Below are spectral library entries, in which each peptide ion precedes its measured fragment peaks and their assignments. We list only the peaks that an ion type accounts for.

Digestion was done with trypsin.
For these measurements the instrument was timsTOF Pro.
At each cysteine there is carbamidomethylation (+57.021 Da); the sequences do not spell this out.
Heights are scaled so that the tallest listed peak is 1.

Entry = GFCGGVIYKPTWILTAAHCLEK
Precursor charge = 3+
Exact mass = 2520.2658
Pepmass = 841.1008
# mass,I,Ion
275.0834,0.398,int(CGG)
276.1568,0.268,y2+
288.1344,0.149,int(TW)
292.1679,0.188,int(YK)
298.0985,0.265,int(HC)
327.2057,0.172,int(KPT)
365.1286,0.278,b3+
374.1473,0.275,int(CGGV)
379.1817,0.268,y6++
422.1516,0.166,b4+
479.1725,0.329,b5+
521.7816,0.157,y9++
549.2610,0.314,y4+
578.2305,0.278,b6+
686.3311,0.933,y5+
691.3223,0.364,b7+
757.3663,0.792,y6+
761.3972,0.159,y13-H2O++
770.3936,0.216,y13++
828.4030,0.649,y7+
915.9796,0.466,y15++
929.4517,1.000,y8+
1042.5498,0.489,y9+
2157.1697,0.448,y19+
2317.1785,0.707,y20+
Assignment confidence: 0.99

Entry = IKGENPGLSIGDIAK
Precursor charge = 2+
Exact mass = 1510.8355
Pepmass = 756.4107
# mass,I,Ion
331.2359,0.204,y3+
477.2693,0.268,y10-NH3++
503.2841,0.854,y5+
616.3618,0.217,y6+
703.3987,1.000,y7+
747.9114,0.191,p-NH3++
816.4958,0.232,y8+
873.5071,0.378,y9+
1084.6058,0.556,y11+
Assignment confidence: 0.90

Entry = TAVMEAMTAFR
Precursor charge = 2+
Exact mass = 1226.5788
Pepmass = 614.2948
# mass,I,Ion
272.1613,0.224,b3+
322.1887,0.136,y2+
393.2263,0.083,y3+
403.2070,0.235,b4+
478.7168,0.103,y8++
494.2690,0.131,y4+
605.7913,0.095,p-NH3++
625.3112,0.452,y5+
696.3469,0.863,y6+
807.3923,0.104,y7-H2O+
825.3933,1.000,y7+
956.4332,0.938,y8+
1038.4821,0.089,y9-NH3+
1055.5034,0.148,y9+
Assignment confidence: 0.99

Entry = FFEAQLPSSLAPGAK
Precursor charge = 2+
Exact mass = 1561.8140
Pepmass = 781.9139
# mass,I,Ion
267.1514,0.256,a2+
295.1462,0.222,b2+
329.1461,0.080,int(EAQ)
348.1576,0.128,int(FEA)
372.2252,0.550,y4+
424.1898,0.211,b3+
443.2580,0.108,y5+
456.2468,0.043,int(PSSLA)
467.2298,0.037,a4+
476.2115,0.110,int(FEAQ)
495.2238,0.190,b4+
595.2834,0.104,a5+
605.2674,0.035,b5-H2O+
606.2490,0.035,b5-NH3+
623.2802,0.216,b5+
643.3795,0.060,y7+
708.3752,0.078,y14++
730.4081,0.085,y8+
736.3627,0.222,b6+
827.4595,1.000,y9+
940.5587,0.198,y10+
1139.6346,0.110,y12+
Assignment confidence: 0.99

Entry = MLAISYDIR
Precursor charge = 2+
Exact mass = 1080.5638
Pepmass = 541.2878
# mass,I,Ion
245.1304,0.181,b2+
288.2015,0.812,y2+
316.1705,0.392,b3+
386.2046,0.064,y3-NH3+
403.2318,0.096,y3+
566.2908,0.273,y4+
636.3052,0.051,y5-NH3+
653.3278,1.000,y5+
766.4045,0.605,y6+
820.4271,0.161,y7-NH3+
837.4492,0.628,y7+
950.5328,0.168,y8+
Assignment confidence: 0.99

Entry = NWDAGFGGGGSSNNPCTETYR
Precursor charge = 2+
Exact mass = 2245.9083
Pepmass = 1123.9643
# mass,I,Ion
244.0941,0.025,int(DAG)
301.1263,0.058,b2+
338.1808,0.020,y2+
416.1526,0.020,b3+
439.2272,0.060,y3+
487.2008,0.067,b4+
544.2205,0.036,b5+
568.2781,0.022,y4+
663.2885,0.052,a6+
669.3212,0.019,y5+
674.2700,0.017,b6-NH3+
691.2877,0.019,b6+
731.2702,0.055,b7-NH3+
748.3066,0.031,b7+
750.3145,0.016,y14++
787.3132,0.014,b8-H2O+
788.3025,0.017,b8-NH3+
845.3091,0.014,b9-NH3+
880.8614,0.045,y17++
916.3880,0.037,y18++
919.3641,0.042,b10+
926.3977,0.115,y7+
965.3757,0.013,y19-NH3++
1946.7728,0.034,y19+
2246.9138,1.000,p+
Assignment confidence: 0.99